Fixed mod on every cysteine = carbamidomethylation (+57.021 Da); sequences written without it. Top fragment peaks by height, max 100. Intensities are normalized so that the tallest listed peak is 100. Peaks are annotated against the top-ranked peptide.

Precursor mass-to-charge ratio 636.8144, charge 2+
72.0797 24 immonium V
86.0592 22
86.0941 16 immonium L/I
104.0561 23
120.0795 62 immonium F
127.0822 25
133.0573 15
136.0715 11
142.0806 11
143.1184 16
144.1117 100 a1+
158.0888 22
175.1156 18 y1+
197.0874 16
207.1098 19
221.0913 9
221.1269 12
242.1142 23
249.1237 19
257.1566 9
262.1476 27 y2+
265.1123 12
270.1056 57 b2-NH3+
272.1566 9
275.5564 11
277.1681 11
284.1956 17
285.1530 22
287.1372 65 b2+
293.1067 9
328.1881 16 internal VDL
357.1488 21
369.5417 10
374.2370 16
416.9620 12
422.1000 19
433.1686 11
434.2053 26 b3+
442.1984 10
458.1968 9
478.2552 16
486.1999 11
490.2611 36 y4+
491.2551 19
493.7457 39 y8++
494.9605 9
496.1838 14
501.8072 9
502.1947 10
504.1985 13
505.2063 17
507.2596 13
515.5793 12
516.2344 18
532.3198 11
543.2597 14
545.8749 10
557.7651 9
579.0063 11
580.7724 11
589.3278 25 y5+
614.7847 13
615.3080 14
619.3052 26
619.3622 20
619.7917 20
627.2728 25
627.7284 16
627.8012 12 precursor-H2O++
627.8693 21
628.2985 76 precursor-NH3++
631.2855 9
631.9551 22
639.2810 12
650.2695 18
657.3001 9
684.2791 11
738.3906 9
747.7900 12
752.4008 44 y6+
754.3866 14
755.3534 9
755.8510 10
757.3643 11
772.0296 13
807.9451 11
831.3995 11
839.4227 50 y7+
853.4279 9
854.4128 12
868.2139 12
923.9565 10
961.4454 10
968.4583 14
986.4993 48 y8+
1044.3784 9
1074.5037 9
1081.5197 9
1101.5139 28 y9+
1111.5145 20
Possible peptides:
#1 K[Carbamyl]DFSYVDLSR [0.90]
PTMs: carbamylation on K1
Mass error: -0.3 ppm
Matched intensity: 41%
Bonds covered: 8 of 9
From protein: Polygalacturonase inhibitor (L484_028058, W9SID6)
Residues the ladder does not order: D7-L8

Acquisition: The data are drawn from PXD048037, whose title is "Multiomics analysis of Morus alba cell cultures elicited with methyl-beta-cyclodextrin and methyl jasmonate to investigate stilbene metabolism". Material from Morus alba was analysed. Conditions of this sample: material: suspension culture cells; extract: total protein, phenol extraction, tryptic digest. The protein sample was treated with trypsin for digestion. Spectra from 6550 iFunnel Q-TOF LC/MS, fragmentation method CID.